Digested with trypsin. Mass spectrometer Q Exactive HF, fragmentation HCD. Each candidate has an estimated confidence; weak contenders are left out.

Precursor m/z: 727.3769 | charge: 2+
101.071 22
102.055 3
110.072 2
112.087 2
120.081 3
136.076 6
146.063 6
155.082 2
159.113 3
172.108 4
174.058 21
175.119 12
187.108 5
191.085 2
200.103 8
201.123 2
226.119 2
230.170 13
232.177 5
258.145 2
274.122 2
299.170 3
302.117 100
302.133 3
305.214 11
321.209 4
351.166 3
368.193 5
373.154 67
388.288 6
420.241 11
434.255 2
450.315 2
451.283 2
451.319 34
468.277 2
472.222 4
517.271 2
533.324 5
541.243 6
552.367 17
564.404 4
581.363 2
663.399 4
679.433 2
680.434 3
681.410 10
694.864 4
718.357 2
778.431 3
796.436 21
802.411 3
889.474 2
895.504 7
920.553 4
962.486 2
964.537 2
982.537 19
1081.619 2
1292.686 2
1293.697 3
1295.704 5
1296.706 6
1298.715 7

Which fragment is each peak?
ion	m/z
y1	451.319
y2	552.367
y3	681.410
y4	796.436
y5	895.504
y6	982.537
b1	174.058
b2	302.117
b3	373.154
b4	472.222
y3-H2O	663.399
y4-H2O	778.431
b5-H2O	541.243
a1	146.063
a2	274.122
int. VS-CO	159.113
int. QA-CO	172.108
int. VS	187.108
int. QA	200.103
int. AVS	258.145
int. QAV	299.170
int. SVD	302.133
Imm-Q	101.071
Imm-E	102.055
cleaved tag	305.214

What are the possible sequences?
[+42.0106]-MQAVSVDETK[+304.2071] (confident, 99%)

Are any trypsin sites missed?
No, none.

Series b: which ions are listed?
b1, b2, b3 and b4.